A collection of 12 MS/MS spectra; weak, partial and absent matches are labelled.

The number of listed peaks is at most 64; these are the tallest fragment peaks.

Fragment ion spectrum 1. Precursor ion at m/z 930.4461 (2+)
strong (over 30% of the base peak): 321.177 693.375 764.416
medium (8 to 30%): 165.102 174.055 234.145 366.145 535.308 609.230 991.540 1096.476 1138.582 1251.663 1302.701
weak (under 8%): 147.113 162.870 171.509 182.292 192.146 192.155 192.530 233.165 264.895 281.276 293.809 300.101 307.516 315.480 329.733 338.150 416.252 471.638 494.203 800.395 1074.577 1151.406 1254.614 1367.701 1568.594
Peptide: FW(diox)QDLM(ox)NIAGTTLSSK
Confidence: 0.90
Calculated monoisotopic mass: 1858.8771 Da; Precursor mass error: +0.3 ppm; Share of listed intensity explained: 72%; Backbone bonds with an ion: 11 of 15; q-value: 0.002; Species: Mus musculus; Order not fixed by the main ion series: F1-W2, N7-I8, G10-T11, T12-L13
Matched peaks: y1 at 147.11, y2 at 234.15, y3 at 321.18, a2 at 338.15, b2 at 366.15, y4-H2O at 416.25, b3 at 494.20, y5 at 535.31, b4 at 609.23, y7 at 693.38, y8 at 764.42, y10 at 991.54, y11-CH4SO at 1074.58, b8 at 1096.48, y11 at 1138.58, y12 at 1251.66

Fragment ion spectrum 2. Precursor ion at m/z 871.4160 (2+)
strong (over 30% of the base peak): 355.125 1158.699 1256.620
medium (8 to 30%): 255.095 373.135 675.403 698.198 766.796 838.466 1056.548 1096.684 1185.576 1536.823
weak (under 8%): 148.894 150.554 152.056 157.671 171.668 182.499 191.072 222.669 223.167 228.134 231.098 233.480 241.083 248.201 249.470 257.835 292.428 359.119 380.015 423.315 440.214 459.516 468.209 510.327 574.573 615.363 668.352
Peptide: EENLAEW(diox)YSQVITK
Confidence: 0.40
Matched peaks: internal NL at 228.13, a2 at 231.10, b2-H2O at 241.08, b3-H2O at 355.13, b3 at 373.14, b4-H2O at 468.21, y6 at 675.40, y7 at 838.47, y9 at 1185.58, y10 at 1256.62

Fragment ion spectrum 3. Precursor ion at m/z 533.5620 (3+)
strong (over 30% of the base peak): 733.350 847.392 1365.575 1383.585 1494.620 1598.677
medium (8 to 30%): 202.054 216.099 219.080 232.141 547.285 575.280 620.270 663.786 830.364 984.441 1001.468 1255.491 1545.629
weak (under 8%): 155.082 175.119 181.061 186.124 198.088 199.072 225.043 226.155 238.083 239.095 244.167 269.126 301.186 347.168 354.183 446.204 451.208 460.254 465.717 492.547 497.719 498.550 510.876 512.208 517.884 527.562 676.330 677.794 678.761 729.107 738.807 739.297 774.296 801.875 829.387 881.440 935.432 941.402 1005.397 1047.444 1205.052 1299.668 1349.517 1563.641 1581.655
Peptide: SQGSGLSSGGAGEGQGPK and a calcium ion in place of two protons (+37.947 Da), position not fixed by the fragments
Confidence: 0.30
Matched peaks: b2-H2O at 198.09, b2-NH3 at 199.07, b2 at 216.10, y2-H2O at 226.16, y2 at 244.17, y3 at 301.19, precursor-H2O^3 at 527.56, y14^2 at 620.27, y15^2 at 663.79, y16-H2O at 1365.58, y16 at 1383.59, y17-NH3 at 1494.62, precursor at 1598.68

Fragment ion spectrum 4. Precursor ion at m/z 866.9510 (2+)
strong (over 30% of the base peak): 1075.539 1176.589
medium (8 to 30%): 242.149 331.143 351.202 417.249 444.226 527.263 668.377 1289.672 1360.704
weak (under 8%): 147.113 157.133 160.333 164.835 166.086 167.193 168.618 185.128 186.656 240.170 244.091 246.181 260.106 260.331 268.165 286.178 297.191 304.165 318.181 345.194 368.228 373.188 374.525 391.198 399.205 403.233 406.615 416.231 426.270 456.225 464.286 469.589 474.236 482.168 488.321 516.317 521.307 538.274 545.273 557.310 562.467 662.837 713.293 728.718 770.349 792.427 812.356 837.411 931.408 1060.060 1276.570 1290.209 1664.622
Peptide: LAGMALTPADW(diox)QTVVK
Confidence: 0.85
Calculated monoisotopic mass: 1731.8866 Da; Precursor mass error: +0.5 ppm; Share of listed intensity explained: 60%; Backbone bonds with an ion: 9 of 15; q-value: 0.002; Order not fixed by the main ion series: L1-A2, P8-D10, W11-V14
Matched peaks: y1 at 147.11, a2 at 157.13, b2 at 185.13, b3 at 242.15, y2 at 246.18, internal AGM at 260.11, internal ALT-H2O at 268.17, internal ALT at 286.18, internal AGMA at 331.14, a4 at 345.19, b4 at 373.19, a5 at 416.23, b5 at 444.23, y9^2 at 538.27, b6 at 557.31, y6 at 792.43, y9 at 1075.54, y10 at 1176.59, y11 at 1289.67, y12 at 1360.70

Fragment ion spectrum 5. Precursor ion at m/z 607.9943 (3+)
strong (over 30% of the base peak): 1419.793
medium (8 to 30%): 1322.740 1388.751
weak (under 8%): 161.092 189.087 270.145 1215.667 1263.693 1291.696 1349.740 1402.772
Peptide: not identified

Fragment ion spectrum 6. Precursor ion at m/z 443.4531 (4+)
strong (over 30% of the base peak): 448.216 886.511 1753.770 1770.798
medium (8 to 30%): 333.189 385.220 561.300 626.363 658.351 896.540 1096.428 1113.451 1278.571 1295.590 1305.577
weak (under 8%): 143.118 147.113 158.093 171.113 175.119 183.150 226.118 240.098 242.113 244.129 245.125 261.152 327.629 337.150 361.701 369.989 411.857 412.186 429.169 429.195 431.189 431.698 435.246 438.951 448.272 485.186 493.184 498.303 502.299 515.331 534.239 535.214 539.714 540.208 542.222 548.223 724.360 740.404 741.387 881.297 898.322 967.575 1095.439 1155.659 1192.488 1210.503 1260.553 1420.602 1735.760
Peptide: QQSAAASTDSKPIDASR + a calcium ion in place of two protons (+37.947 Da) (site open)
Confidence: 0.40
Matched peaks: y1-NH3 at 158.09, y1 at 175.12, b2-NH3 at 240.10, y2-NH3 at 245.13, y3 at 333.19, y12^3 at 429.20, y4-NH3 at 431.19, precursor-H2O^4 at 438.95, y4 at 448.22, b11-H2O^2 at 548.22, y5 at 561.30, y6 at 658.35, b9-NH3 at 881.30, b9 at 898.32, b11-H2O at 1095.44, b11-NH3 at 1096.43, b11 at 1113.45, b12-H2O at 1192.49, b12 at 1210.50, b13-H2O at 1305.58, b14-H2O at 1420.60, precursor at 1770.80

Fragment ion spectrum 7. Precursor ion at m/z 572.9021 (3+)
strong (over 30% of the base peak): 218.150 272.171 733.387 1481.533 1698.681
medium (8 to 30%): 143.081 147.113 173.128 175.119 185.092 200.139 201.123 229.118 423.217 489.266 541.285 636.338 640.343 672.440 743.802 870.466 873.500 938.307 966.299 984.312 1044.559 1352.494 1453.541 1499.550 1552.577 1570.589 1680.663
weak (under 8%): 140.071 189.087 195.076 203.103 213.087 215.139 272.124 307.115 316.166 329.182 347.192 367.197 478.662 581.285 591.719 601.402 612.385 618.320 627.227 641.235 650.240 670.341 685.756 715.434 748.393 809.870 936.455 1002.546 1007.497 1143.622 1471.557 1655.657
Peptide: ETDGSETPEPFAAEAK, carrying a calcium ion in place of two protons (+37.947 Da) at an undetermined site
Confidence: 0.40
Matched peaks: y1 at 147.11, y2-H2O at 200.14, y2-NH3 at 201.12, a2 at 203.10, b2-H2O at 213.09, y2 at 218.15, internal AAE at 272.12, internal PFA at 316.17, y3-H2O at 329.18, y3 at 347.19, y7^2 at 367.20, y5 at 489.27, y6-H2O at 618.32, y6 at 636.34, y7 at 733.39, y14^2 at 743.80, b9-H2O at 966.30, b9 at 984.31, b13-H2O at 1352.49, a14 at 1471.56, b14-H2O at 1481.53, b14 at 1499.55, b15-H2O at 1552.58, b15 at 1570.59

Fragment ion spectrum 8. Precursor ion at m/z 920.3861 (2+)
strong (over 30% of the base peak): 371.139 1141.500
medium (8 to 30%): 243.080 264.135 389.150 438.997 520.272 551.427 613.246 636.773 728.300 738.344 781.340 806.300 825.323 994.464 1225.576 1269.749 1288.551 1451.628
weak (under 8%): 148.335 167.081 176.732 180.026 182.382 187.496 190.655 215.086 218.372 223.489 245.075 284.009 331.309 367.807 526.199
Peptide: EMQYFM(ox)QQW(diox)TGTNK
Confidence: 0.40
Matched peaks: b2-H2O at 243.08, b3-H2O at 371.14, b3 at 389.15, y5 at 520.27, y6 at 738.34, y12-H2O^2 at 781.34, y8 at 994.46, y9 at 1141.50, y10 at 1288.55, y11 at 1451.63

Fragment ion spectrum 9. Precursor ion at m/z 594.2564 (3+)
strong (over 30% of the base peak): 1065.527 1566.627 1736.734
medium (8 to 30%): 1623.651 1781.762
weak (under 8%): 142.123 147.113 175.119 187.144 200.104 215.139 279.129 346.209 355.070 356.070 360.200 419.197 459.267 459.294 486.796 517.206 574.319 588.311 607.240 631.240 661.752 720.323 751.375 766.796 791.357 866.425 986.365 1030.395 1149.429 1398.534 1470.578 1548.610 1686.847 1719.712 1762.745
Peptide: ITPAHDQNDYEVGQR, carrying a calcium ion in place of two protons (+37.947 Da) at an undetermined site
Confidence: 0.90
Species: Mus musculus
Matched peaks: y1 at 175.12, a2 at 187.14, b2 at 215.14, y3 at 360.20, y4 at 459.27, y5 at 588.31, y10^2 at 631.24, b11^2 at 661.75, y6 at 751.38, b9 at 1030.40, y11 at 1398.53, y13-H2O at 1548.61, y13 at 1566.63

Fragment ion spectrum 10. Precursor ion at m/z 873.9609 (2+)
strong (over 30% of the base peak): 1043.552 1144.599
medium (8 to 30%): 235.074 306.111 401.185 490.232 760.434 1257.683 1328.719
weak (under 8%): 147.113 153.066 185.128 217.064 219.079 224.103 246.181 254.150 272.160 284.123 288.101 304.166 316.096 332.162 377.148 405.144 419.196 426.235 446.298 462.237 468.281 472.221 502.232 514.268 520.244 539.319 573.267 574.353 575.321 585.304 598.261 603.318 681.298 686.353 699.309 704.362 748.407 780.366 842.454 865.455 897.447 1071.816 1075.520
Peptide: LASM(ox)ALTPADWQTVVK
Confidence: 0.75
Matched peaks: y1 at 147.11, b2 at 185.13, internal SM(ox)-H2O at 217.06, internal M(ox)A at 219.08, internal SM(ox) at 235.07, y2 at 246.18, b3-H2O at 254.15, b3 at 272.16, internal PAD at 284.12, internal ASM(ox)-H2O at 288.10, internal ASM(ox) at 306.11, internal M(ox)AL at 332.16, internal ASM(ox)A at 377.15, b4-H2O at 401.19, b4 at 419.20, b5-CH4SO at 426.24, y4 at 446.30, a5 at 462.24, b5-H2O at 472.22, b5 at 490.23, b6-CH4SO at 539.32, y5 at 574.35, a6 at 575.32, b6-H2O at 585.30, internal PADWQ at 598.26, b6 at 603.32, b7-H2O at 686.35, internal PADWQT at 699.31, b7 at 704.36, y6 at 760.43, y9 at 1043.55, y10 at 1144.60, y11 at 1257.68, y12 at 1328.72

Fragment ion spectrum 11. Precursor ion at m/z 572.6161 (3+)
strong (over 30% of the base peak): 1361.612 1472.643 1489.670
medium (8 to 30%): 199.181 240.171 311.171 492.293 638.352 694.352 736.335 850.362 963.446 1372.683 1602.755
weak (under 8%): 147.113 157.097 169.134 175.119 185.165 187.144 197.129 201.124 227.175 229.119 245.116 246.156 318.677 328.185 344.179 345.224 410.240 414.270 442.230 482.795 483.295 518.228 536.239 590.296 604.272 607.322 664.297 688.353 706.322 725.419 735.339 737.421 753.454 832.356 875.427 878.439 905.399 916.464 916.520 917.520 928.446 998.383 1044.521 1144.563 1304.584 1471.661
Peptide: IIQGPQESFSDFVAR + a sodium ion in place of a proton (+21.982 Da) (site open)
Confidence: 0.90
Matched peaks: y1 at 175.12, a2 at 199.18, b2 at 227.18, y2 at 246.16, y3 at 345.22, y4 at 492.29, y5-NH3 at 590.30, y10^2 at 604.27, y5 at 607.32, y6 at 694.35, y13-H2O^2 at 736.34, b8 at 875.43, y8 at 928.45, y11 at 1304.58, y12 at 1361.61, y13-H2O at 1471.66, y13-NH3 at 1472.64, y13 at 1489.67, y14 at 1602.76

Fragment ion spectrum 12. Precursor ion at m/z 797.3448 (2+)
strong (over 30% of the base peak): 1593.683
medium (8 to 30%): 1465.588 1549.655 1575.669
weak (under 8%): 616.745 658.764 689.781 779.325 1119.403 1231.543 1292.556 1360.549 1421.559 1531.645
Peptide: TAEHEAAQQDLQSK, carrying a calcium ion in place of two protons (+37.947 Da) at an undetermined site
Confidence: 0.40
Matched peaks: b11^2 at 616.75, b10 at 1119.40, y11 at 1292.56, b12 at 1360.55, precursor at 1593.68

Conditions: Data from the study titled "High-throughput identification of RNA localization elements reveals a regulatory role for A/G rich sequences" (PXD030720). The sample originates from Mus musculus. The sample was digested using trypsin. The experiment used Q Exactive HF as its mass spectrometer. Charge deconvolution was applied to those fragments whose charge was readable.